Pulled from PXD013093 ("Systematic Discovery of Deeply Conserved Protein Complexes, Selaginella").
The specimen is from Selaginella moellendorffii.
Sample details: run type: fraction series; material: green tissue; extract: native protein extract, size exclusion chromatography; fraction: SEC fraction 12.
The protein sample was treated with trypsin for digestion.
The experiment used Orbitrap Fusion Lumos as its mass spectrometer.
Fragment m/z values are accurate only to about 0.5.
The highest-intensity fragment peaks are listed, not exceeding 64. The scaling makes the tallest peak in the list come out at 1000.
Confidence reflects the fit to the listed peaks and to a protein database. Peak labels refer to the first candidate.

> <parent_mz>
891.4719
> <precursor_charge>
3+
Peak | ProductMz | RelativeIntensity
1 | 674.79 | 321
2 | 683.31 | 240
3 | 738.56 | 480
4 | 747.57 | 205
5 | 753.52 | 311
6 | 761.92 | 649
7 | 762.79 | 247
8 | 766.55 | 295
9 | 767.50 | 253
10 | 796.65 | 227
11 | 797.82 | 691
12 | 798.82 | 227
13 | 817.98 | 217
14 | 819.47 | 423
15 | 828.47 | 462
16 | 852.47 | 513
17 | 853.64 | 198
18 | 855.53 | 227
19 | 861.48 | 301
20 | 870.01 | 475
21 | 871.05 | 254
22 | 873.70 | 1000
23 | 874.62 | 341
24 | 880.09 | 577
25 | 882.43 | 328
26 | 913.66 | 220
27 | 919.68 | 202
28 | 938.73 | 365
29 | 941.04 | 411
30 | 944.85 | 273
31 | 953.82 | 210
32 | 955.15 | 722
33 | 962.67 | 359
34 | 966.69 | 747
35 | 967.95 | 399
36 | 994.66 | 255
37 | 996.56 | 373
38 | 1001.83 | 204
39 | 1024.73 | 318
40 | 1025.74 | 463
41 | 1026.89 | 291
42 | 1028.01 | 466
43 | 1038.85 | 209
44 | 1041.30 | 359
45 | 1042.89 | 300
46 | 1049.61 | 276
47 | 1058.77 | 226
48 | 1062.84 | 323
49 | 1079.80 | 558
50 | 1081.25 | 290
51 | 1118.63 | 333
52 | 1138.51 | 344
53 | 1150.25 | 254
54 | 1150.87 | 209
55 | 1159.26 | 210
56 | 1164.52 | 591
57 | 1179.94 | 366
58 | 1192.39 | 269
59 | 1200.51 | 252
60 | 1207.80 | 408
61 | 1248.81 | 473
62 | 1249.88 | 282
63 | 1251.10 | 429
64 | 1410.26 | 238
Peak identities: 738.56 is y6, 852.47 is y7 +N, 966.69 is y8 +N, 1079.80 is y9 +I, 1150.87 is y10 +A, 1207.80 is y11 +G, 817.98 is y15^2, 683.31 is b7, 796.65 is b8 +I, 1038.85 is b10 +LE, 797.82 is b16^2, 1081.25 is b21-H2O^2, 853.64 is y7 iso1
Best match: AGLDPQTILEVLSQGAINNPM(+15.99)FSLK, probable, 90%
PTMs: oxidation on M21
Calculated mass: 2671.3891 Da
Source protein: SHSP domain-containing protein (SELMODRAFT_440437, D8RBR7)
Protein positions: 328-352
Species: Selaginella moellendorffii
Measured neutral mass: 2671.394 Da
Order not shown by the fragments: A1-T7, L9-E10, V11-Q14, P20-K25